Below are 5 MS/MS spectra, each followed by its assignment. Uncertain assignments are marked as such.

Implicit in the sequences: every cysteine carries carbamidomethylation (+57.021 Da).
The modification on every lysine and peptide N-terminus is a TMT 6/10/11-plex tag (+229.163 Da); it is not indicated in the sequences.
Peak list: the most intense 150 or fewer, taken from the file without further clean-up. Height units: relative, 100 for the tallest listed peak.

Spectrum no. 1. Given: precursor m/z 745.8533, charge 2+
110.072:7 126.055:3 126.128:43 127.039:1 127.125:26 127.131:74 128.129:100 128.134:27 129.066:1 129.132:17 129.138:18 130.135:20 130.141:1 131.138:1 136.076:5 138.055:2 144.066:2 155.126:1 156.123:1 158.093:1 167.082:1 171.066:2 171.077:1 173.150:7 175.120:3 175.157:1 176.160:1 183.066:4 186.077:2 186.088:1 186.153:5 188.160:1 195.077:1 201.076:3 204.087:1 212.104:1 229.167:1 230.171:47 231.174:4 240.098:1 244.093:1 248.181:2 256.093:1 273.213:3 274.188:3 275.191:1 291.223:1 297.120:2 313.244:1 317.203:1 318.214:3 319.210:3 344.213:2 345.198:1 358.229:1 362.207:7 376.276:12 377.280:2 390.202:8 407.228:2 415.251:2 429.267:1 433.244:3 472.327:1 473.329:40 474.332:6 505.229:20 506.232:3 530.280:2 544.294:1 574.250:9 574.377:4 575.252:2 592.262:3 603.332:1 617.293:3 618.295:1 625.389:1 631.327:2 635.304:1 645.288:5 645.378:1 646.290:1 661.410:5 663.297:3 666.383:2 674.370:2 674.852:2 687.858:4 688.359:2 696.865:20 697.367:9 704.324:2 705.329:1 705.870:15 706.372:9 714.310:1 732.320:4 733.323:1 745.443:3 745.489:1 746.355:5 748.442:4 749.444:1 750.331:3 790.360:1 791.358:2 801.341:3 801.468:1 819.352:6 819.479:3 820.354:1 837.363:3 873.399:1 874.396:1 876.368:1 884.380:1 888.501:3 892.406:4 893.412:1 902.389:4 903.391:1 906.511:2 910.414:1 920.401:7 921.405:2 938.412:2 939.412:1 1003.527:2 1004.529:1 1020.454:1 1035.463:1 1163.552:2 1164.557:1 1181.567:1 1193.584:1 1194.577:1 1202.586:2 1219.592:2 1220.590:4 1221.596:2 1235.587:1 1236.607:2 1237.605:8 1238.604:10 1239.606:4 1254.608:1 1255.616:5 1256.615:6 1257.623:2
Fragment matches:
reporter ion 126.128
reporter ion 127.125
reporter ion 127.131
reporter ion 128.129
reporter ion 128.134
reporter ion 129.132
reporter ion 129.138
reporter ion 130.135
reporter ion 130.141
reporter ion 131.138
whole tag 230.171
whole tag M+1 231.174
a1 362.207
y1 376.276
y1 M+1 377.280
b1 390.202
y2 473.329
y2 M+1 474.332
b2 505.229
b2 M+1 506.232
b3-H3PO4 574.250
y3 574.377
b3-H3PO4 M+1 575.252
b4-H3PO4 645.288
b4-H3PO4 M+1 646.290
y4 661.410
precursor-H3PO4^2+ 696.865
precursor-H3PO4^2+ M+1 697.367
b5-H3PO4 732.320
b5-H3PO4 M+1 733.323
y5 748.442
y5 M+1 749.444
y6-H2O 801.468
b6-H3PO4 819.352
y6 819.479
b6-H3PO4 M+1 820.354
y7-H3PO4 888.501
b7-H3PO4 920.401
b7-H3PO4 M+1 921.405
y8-H3PO4 1003.527
y8-H3PO4 M+1 1004.529
Possible identities:
  CDS(ph)ASSTPK (prob. 70%)
  CDSAS(ph)STPK (prob. 20%)
  CDSASS(ph)TPK (prob. 5%)
From protein: Rap1 GTPase-activating protein 2 (Rap1gap2, Q5SVL6)

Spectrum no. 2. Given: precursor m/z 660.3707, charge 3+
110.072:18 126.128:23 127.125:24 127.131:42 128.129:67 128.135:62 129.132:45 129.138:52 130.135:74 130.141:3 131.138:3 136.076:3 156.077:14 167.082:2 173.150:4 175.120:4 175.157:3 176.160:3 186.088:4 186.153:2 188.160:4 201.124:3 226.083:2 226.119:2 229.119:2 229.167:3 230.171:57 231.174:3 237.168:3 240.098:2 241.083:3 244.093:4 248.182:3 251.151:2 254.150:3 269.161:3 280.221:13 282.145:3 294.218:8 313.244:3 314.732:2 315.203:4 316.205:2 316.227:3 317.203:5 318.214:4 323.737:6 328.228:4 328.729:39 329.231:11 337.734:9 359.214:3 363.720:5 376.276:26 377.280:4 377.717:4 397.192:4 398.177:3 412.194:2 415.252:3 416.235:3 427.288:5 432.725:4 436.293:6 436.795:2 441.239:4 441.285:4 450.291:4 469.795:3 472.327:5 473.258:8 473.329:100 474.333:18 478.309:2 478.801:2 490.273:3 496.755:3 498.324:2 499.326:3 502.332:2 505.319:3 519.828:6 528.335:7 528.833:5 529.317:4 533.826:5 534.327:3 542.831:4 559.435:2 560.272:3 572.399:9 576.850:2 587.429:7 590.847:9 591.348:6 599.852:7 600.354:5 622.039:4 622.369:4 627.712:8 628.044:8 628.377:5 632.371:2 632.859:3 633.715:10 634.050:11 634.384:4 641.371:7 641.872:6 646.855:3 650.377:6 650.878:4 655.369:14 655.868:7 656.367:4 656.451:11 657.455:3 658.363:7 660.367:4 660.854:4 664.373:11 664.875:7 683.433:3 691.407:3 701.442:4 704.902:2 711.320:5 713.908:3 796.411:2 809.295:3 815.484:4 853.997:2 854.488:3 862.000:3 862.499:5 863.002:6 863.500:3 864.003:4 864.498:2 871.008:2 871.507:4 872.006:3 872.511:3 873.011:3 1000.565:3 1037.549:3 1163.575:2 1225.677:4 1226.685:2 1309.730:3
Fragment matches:
reporter ion 126.128
reporter ion 127.125
reporter ion 127.131
reporter ion 128.129
reporter ion 128.135
reporter ion 129.132
reporter ion 129.138
reporter ion 130.135
reporter ion 130.141
reporter ion 131.138
internal QG 186.088
internal EV-CO 201.124
internal NE-H2O 226.083
internal PQ 226.119
internal EV 229.119
whole tag 230.171
whole tag M+1 231.174
y2^2+ 237.168
internal NE 244.093
b1^2+ 294.218
b2-H3PO4^2+ 328.729
b2-H3PO4^2+ M+1 329.231
y1 376.276
y1 M+1 377.280
b2^2+ 377.717
b4-H3PO4^2+ 441.285
b5-H3PO4^2+ 469.795
y2 473.329
y2 M+1 474.333
b4^2+ 490.273
b6-H3PO4^2+ 533.826
b6-H3PO4^2+ M+1 534.327
a1 559.435
y3 572.399
b1 587.429
b7-H3PO4^2+ 590.847
b7-H3PO4^2+ M+1 591.348
precursor-H3PO4^3+ 627.712
precursor-H3PO4^3+ M+1 628.044
precursor-H3PO4^3+ M+2 628.377
b8-H3PO4^2+ 655.369
b8-H3PO4^2+ M+1 655.868
b8-H3PO4^2+ M+2 656.367
b2-H3PO4 656.451
b2-H3PO4 M+1 657.455
precursor^3+ 660.367
y4-H2O 683.433
y4 701.442
b9-H3PO4^2+ 704.902
y5 815.484
y7 1000.565
y9 1225.677
y9 M+1 1226.685
b8-H3PO4 1309.730
Possible identities:
  KS(ph)PQGQNEVPK (prob. 99%)
Calculated monoisotopic mass: 1978.0857 Da | Error: +2.3 ppm | From protein: pre-rRNA 2'-O-ribose RNA methyltransferase FTSJ3 (Ftsj3, Q9DBE9)

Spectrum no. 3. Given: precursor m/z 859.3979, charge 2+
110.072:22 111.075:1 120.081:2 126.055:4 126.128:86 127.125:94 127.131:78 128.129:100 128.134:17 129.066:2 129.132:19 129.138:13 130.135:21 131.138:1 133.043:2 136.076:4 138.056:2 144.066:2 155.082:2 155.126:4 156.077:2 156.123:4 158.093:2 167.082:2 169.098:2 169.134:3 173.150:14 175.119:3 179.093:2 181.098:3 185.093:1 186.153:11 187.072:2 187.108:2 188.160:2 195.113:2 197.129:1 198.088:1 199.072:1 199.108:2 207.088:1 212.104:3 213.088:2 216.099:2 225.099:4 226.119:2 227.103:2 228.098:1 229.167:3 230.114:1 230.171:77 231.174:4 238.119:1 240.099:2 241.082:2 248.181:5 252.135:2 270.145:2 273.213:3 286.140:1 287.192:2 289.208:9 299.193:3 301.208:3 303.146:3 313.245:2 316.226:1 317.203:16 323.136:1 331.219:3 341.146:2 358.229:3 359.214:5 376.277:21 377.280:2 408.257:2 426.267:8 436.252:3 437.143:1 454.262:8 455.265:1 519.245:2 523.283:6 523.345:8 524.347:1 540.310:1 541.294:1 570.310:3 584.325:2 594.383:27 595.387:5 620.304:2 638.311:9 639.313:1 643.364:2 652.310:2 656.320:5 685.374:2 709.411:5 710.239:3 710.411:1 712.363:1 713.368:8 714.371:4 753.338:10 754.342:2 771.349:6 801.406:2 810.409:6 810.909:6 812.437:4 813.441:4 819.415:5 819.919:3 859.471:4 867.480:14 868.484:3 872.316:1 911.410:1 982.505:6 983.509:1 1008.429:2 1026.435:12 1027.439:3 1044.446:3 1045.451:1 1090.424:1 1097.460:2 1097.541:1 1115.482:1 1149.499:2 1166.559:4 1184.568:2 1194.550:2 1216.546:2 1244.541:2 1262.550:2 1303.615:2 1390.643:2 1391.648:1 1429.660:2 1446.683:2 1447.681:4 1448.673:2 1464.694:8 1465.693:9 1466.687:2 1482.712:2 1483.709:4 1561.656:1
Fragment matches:
imm H 110.072
imm H M+1 111.075
imm F 120.081
reporter ion 126.128
reporter ion 127.125
reporter ion 127.131
reporter ion 128.129
reporter ion 128.134
reporter ion 129.132
reporter ion 129.138
reporter ion 130.135
reporter ion 131.138
internal DA 187.072
whole tag 230.171
whole tag M+1 231.174
a1 289.208
b1 317.203
y1 376.277
y1 M+1 377.280
a2 426.267
b2-H2O 436.252
b2 454.262
b2 M+1 455.265
b3-H3PO4 523.283
y2 523.345
y2 M+1 524.347
y3 594.383
y3 M+1 595.387
b4-H3PO4 638.311
b4-H3PO4 M+1 639.313
y10-H3PO4^2+ 652.310
y4 709.411
y4 M+1 710.411
b5-H3PO4 753.338
b5-H3PO4 M+1 754.342
precursor-H3PO4^2+ 810.409
precursor-H3PO4^2+ M+1 810.909
y6 867.480
y6 M+1 868.484
b7-H3PO4 911.410
y7 982.505
y7 M+1 983.509
b8-H3PO4 1026.435
b8-H3PO4 M+1 1027.439
y8 1097.541
y9-H3PO4 1166.559
b10-H3PO4 1244.541
y10-H3PO4 1303.615
Possible identities:
  SHS(ph)DN(deam)GTDAFK (prob. 99%)
Calculated monoisotopic mass: 1716.7762 Da | Error: +2.9 ppm | From protein: Sorbin and SH3 domain-containing protein 2 (Sorbs2, Q3UTJ2)

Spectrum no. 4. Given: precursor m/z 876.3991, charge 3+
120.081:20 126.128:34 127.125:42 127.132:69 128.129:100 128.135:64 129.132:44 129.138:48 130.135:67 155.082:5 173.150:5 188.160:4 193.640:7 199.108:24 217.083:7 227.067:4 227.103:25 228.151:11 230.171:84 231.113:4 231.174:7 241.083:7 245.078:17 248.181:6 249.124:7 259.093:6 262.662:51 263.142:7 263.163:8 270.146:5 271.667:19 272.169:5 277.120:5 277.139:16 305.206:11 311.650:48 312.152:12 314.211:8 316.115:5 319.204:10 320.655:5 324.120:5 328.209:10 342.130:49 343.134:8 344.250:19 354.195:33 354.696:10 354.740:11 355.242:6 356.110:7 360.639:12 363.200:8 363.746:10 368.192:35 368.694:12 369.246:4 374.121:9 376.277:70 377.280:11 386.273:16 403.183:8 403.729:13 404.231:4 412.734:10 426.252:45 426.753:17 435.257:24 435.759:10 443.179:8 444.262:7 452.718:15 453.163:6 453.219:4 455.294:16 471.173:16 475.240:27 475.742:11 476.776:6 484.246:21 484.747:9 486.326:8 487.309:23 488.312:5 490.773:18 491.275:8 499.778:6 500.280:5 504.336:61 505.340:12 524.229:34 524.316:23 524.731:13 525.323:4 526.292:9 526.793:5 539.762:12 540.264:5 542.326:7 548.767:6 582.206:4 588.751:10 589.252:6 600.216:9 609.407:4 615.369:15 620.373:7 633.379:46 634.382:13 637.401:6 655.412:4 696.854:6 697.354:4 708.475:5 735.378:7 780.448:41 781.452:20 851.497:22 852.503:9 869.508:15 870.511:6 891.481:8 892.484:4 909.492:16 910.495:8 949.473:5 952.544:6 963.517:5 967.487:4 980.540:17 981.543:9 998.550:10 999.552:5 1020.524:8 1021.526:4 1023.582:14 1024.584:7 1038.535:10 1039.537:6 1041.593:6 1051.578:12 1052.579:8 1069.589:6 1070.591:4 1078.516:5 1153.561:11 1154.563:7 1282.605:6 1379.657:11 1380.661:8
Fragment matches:
imm F 120.081
reporter ion 126.128
reporter ion 127.125
reporter ion 127.132
reporter ion 128.129
reporter ion 128.135
reporter ion 129.132
reporter ion 129.138
reporter ion 130.135
b1^2+ 193.640
internal PE-CO 199.108
internal DE-CO 217.083
internal DE-H2O 227.067
internal PE 227.103
b2-H3PO4^2+ 228.151
whole tag 230.171
whole tag M+1 231.174
internal EE-H2O 241.083
internal DE 245.078
internal EF-CO 249.124
internal EE 259.093
internal EF 277.120
b2^2+ 277.139
b3-H3PO4^2+ 311.650
b3-H3PO4^2+ M+1 312.152
internal DEA 316.115
internal PED-H2O 324.120
internal PED 342.130
internal PED M+1 343.134
internal EDE-H2O 356.110
b3^2+ 360.639
b4-H3PO4^2+ 368.192
b4-H3PO4^2+ M+1 368.694
internal EDE 374.121
y1 376.277
y1 M+1 377.280
b1 386.273
b2-H3PO4 455.294
internal PEDE 471.173
b6-H3PO4^2+ 475.240
b6-H3PO4^2+ M+1 475.742
y2-H2O 486.326
y2-NH3 487.309
y2-NH3 M+1 488.312
y2 504.336
y2 M+1 505.340
b6^2+ 524.229
b6^2+ M+1 524.731
b7-H3PO4^2+ 539.762
b7-H3PO4^2+ M+1 540.264
b7^2+ 588.751
b7^2+ M+1 589.252
internal PEDEE 600.216
y3-H2O 615.369
y3 633.379
y3 M+1 634.382
b4-H3PO4 735.378
y4 780.448
y4 M+1 781.452
y5-H2O 891.481
y5-H2O M+1 892.484
y5 909.492
y5 M+1 910.495
b6-H3PO4 949.473
y6-H2O 1020.524
y6-H2O M+1 1021.526
y6 1038.535
y6 M+1 1039.537
b7-H3PO4 1078.516
y7 1153.561
y7 M+1 1154.563
y8 1282.605
y9 1379.657
y9 M+1 1380.661
Possible identities:
  RS(ph)S(ph)LVDEAPEDEEFEQK isolated at M+1 (prob. 99%)
Calculated monoisotopic mass: 2625.1654 Da | From protein: Pericentriolar material 1 protein (Pcm1, Q9R0L6)

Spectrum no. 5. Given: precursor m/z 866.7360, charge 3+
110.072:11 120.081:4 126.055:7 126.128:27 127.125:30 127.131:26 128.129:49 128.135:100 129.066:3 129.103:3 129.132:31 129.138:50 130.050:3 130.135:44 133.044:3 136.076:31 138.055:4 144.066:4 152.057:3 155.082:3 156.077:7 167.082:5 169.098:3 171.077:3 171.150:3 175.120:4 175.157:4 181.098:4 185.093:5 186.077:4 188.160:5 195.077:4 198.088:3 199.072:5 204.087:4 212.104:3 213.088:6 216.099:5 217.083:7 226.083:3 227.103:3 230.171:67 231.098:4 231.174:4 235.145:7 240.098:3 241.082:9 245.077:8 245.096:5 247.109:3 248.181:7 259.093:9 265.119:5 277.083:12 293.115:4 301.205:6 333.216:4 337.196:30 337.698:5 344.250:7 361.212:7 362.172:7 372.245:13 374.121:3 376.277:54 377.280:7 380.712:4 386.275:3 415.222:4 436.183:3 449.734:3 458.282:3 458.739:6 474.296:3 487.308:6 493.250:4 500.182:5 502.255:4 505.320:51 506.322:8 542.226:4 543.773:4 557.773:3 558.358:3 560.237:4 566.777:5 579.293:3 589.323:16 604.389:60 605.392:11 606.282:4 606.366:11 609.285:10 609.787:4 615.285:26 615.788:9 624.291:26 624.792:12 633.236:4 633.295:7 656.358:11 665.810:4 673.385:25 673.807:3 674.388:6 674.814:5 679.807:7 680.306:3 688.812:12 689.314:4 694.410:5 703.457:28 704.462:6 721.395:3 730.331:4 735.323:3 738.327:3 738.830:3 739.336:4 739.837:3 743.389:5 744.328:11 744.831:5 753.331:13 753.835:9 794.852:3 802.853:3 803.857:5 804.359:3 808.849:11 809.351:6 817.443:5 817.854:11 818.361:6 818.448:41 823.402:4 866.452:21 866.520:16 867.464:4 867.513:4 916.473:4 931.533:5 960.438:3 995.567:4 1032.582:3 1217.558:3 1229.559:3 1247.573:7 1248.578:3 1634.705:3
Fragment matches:
reporter ion 126.128
reporter ion 127.125
reporter ion 127.131
reporter ion 128.129
reporter ion 128.135
reporter ion 129.132
reporter ion 129.138
reporter ion 130.135
imm Y 136.076
internal SE-H2O 199.072
internal SE 217.083
whole tag 230.171
internal EE-CO 231.098
whole tag M+1 231.174
internal EE-H2O 241.082
internal ED 245.077
internal EE 259.093
internal EY-CO 265.119
internal EY 293.115
b4^2+ 337.196
b4^2+ M+1 337.698
internal EDE 374.121
y1 376.277
y1 M+1 377.280
b5^2+ 380.712
b1 386.275
b6-H3PO4^2+ 415.222
b7-H3PO4^2+ 458.739
y2-H2O 487.308
b8-H3PO4^2+ 502.255
y2 505.320
y2 M+1 506.322
b3 558.358
b9-H3PO4^2+ 566.777
y3 604.389
y3 M+1 605.392
b10-H3PO4^2+ 624.291
b10-H3PO4^2+ M+1 624.792
b4-NH3 656.358
b4 673.385
b4 M+1 674.388
b11-H3PO4^2+ 688.812
b11-H3PO4^2+ M+1 689.314
y4 703.457
y4 M+1 704.462
b5-NH3 743.389
b12-H3PO4^2+ 753.331
b12-H3PO4^2+ M+1 753.835
b13-H3PO4^2+ 817.854
b13-H3PO4^2+ M+1 818.361
b7-H3PO4 916.473
y6 995.567
b10-H3PO4 1247.573
b10-H3PO4 M+1 1248.578
b13-H3PO4 1634.705
Possible identities:
  RTADSS(ph)SSEDEEEYVVEK (prob. 85%)
  RTADSSS(ph)SEDEEEYVVEK (prob. 10%)
Calculated monoisotopic mass: 2597.1787 Da | Error: +2.9 ppm | From protein: Chromobox protein homolog 5 (Cbx5, Q61686)

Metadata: The sample derives from Mus musculus. The study examines signaling changes underlying beta-cell dysfunction in obese diabetic db/db mice and their recovery toward a normal phenotype when moved from a hyperglycemic to a euglycemic environment. Pancreatic islets from db/db and wild-type mice were profiled by TMT-based quantitative phosphoproteomics and sialylated N-glycopeptide proteomics. Islet proteins digested, TMT labeled, sequential TiO2 enrichment of phosphopeptides and formerly sialylated N-linked glycopeptides; LC-MS/MS on Orbitrap Fusion Lumos and Q Exactive HF.